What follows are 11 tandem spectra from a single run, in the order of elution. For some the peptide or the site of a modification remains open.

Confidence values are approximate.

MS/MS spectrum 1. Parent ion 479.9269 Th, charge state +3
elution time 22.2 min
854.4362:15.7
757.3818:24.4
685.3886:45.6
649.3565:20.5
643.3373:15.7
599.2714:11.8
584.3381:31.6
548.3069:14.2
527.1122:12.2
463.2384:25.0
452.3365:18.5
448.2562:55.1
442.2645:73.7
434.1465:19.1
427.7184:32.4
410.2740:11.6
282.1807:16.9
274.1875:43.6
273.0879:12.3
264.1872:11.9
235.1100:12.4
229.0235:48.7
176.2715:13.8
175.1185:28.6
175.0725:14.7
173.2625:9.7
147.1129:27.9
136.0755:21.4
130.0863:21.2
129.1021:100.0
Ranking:
- SSKPLAPNSNPPTK, very high, 99%
Peak assignments: [(129.1021, "y1-H2O"), (442.2645, "y4"), (427.7184, "y8²⁺"), (584.3381, "b6"), (147.1129, "y1"), (463.2384, "y9²⁺"), (757.3818, "y7"), (130.0863, "y1-NH3"), (282.1807, "int(PLA)"), (854.4362, "y8"), (643.3373, "y6"), (175.0725, "b2"), (410.2740, "int(KPLA)")]

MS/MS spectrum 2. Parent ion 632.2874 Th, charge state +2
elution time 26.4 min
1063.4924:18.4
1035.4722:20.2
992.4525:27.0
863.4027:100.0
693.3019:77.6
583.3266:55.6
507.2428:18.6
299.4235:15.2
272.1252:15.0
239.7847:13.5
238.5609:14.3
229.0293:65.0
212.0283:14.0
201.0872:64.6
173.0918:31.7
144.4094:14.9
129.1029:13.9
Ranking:
- EAAEGLGEDSTGK, high, 90%
Peak assignments: [(863.4027, "y9"), (693.3019, "y7"), (201.0872, "b2"), (173.0918, "a2"), (992.4525, "y10"), (507.2428, "y5"), (1063.4924, "y11"), (272.1252, "b3"), (129.1029, "y1-H2O")]

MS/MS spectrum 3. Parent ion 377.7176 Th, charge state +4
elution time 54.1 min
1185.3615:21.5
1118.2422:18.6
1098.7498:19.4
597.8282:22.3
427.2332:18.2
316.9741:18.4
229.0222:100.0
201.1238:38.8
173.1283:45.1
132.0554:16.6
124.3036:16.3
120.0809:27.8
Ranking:
- TVLDILKEHPSQK, high, 90%
Peak assignments: [(173.1283, "a2"), (201.1238, "b2"), (597.8282, "y10²⁺"), (427.2332, "y7²⁺")]

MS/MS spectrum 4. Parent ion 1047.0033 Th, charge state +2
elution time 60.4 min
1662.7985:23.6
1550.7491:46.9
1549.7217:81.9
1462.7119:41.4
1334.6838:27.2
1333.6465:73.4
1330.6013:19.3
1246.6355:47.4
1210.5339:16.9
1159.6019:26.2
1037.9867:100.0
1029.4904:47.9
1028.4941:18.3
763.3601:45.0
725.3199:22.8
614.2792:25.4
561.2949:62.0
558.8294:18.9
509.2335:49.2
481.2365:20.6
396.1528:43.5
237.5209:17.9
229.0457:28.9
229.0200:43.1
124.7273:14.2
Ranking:
- QGTGSLSESSIPSVSDTSTPR, high, 90%
Peak assignments: [(1037.9867, "prec-H2O²⁺"), (1549.7217, "y15"), (1333.6465, "y13"), (561.2949, "y5"), (1029.4904, "b11-H2O"), (1246.6355, "y12"), (763.3601, "y7"), (1462.7119, "y14"), (1159.6019, "y11"), (614.2792, "b7-NH3"), (1662.7985, "y16"), (1028.4941, "y10-H2O")]

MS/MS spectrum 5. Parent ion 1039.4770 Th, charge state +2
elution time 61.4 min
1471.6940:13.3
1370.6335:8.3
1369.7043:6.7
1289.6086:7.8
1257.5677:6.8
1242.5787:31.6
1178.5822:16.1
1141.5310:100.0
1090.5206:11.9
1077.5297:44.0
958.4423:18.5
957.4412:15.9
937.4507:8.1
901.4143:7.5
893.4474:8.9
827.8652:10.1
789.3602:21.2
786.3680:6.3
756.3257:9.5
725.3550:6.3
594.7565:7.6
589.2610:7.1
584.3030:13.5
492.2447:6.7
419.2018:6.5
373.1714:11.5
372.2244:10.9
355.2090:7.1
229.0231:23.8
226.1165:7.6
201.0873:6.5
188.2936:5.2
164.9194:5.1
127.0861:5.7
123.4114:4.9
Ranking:
- ATAEFSTQTPSPAPASDM[Oxidation]PR, high, 90%
Peak assignments: [(1141.5310, "y11"), (1077.5297, "y11-CH4SO"), (1242.5787, "y12"), (789.3602, "y7"), (958.4423, "y9 M+1"), (1178.5822, "y12-CH4SO"), (957.4412, "y9"), (1471.6940, "y14"), (373.1714, "b4"), (893.4474, "y9-CH4SO"), (1370.6335, "y13"), (1289.6086, "b13"), (226.1165, "b3-H2O"), (589.2610, "b6-H2O"), (355.2090, "y3-CH4SO"), (201.0873, "int(AE)"), (419.2018, "y3"), (725.3550, "y7-CH4SO")]

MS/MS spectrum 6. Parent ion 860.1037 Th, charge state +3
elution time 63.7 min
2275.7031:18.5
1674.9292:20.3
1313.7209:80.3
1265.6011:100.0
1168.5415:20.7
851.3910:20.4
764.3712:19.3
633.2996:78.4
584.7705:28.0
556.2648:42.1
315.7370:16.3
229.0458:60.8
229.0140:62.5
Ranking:
- LRPGTSSSLVSVEPGPGGTVTTC[Carbamidomethyl]YR, low, 60%
Peak assignments: [(1265.6011, "y12"), (1313.7209, "b13"), (633.2996, "y12²⁺"), (556.2648, "y10²⁺"), (584.7705, "y11²⁺"), (1168.5415, "y11")]

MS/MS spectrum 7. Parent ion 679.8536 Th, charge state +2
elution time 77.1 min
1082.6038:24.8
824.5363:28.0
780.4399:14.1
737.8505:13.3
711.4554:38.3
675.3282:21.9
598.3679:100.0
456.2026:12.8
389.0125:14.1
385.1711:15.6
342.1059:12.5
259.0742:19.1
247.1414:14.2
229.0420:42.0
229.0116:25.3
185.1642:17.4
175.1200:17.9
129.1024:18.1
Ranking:
- EM[Oxidation]EELIPLVNR, very high, 99%
Peak assignments: [(598.3679, "y5"), (711.4554, "y6"), (824.5363, "y7"), (1082.6038, "y9"), (259.0742, "b2-H2O"), (175.1200, "y1")]

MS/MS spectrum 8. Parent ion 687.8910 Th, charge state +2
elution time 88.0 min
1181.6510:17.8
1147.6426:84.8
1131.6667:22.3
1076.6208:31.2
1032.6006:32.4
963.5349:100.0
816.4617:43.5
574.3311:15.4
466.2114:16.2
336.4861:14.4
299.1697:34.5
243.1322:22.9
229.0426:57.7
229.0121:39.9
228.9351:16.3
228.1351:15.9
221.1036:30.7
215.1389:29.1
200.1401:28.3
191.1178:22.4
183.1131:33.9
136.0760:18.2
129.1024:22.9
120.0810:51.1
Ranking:
- QVAIFELSGAAIR, high, 90%
Peak assignments: [(963.5349, "y9"), (1147.6426, "y11"), (120.0810, "imm. F"), (816.4617, "y8"), (299.1697, "b3"), (1076.6208, "y10"), (200.1401, "a2"), (228.1351, "b2"), (574.3311, "y6")]

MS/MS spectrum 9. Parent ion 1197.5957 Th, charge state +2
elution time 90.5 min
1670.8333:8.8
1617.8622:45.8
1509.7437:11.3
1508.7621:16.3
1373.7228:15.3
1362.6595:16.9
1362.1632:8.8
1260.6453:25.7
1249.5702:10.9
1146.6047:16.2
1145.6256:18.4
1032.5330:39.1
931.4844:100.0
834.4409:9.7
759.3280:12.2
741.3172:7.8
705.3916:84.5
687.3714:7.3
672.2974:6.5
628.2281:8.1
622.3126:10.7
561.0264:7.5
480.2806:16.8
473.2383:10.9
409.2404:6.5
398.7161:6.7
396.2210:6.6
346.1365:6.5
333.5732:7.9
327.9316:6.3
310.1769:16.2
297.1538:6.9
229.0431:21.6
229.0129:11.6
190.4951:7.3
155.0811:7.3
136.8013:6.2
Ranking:
- ISGGSGSGSSPFLDLTPEPGAAVYK, high, 90%
Peak assignments: [(931.4844, "y9"), (705.3916, "y7"), (1617.8622, "y15"), (1032.5330, "y10"), (1260.6453, "y12"), (1145.6256, "y11"), (1362.6595, "b15"), (480.2806, "y4"), (310.1769, "y2"), (1373.7228, "y13"), (759.3280, "b10-H2O"), (1249.5702, "b14"), (473.2383, "int(PFLD)"), (622.3126, "y12-NH3²⁺"), (834.4409, "y8"), (687.3714, "y13²⁺"), (155.0811, "int(PG)"), (297.1538, "b4-H2O"), (396.2210, "int(PGAAV)"), (672.2974, "b9-H2O"), (409.2404, "y3")]

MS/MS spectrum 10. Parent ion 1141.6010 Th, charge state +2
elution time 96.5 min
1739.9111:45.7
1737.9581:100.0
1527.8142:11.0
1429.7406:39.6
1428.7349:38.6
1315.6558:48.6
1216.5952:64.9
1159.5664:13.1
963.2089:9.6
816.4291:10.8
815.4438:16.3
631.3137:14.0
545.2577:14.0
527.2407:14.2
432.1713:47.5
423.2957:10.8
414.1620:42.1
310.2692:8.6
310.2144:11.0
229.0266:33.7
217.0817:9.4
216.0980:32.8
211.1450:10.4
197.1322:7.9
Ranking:
- NTSEIPLVLVGTQDAISSANPR, high, 90%
Peak assignments: [(1737.9581, "y17"), (1216.5952, "y12"), (1315.6558, "y13"), (432.1713, "b4"), (414.1620, "b4-H2O"), (1429.7406, "y14 M+1"), (1428.7349, "y14"), (216.0980, "b2"), (815.4438, "y8"), (527.2407, "b5-H2O"), (631.3137, "y6"), (545.2577, "b5"), (1159.5664, "y11"), (310.2144, "int(PLV)"), (1527.8142, "y15"), (423.2957, "int(IPLV)"), (211.1450, "int(IP)"), (217.0817, "int(SE)")]

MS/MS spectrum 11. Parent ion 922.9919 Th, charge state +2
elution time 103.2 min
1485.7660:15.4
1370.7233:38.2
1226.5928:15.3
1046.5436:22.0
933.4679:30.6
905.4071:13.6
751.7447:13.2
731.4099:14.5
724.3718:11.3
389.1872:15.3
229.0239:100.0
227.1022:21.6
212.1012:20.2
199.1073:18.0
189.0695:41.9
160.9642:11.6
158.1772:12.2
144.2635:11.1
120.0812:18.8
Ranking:
- VFLDPNILSDDGTVALR, high, 90%
Peak assignments: [(1370.7233, "y13"), (933.4679, "y9"), (1046.5436, "y10"), (120.0812, "imm. F"), (1485.7660, "y14"), (731.4099, "y7")]

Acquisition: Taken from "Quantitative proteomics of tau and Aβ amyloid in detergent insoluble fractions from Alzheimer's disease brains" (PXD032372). Sample from Homo sapiens. The digestion used trypsin. Fragmentation was carried out by HCD, with Orbitrap Eclipse as the instrument.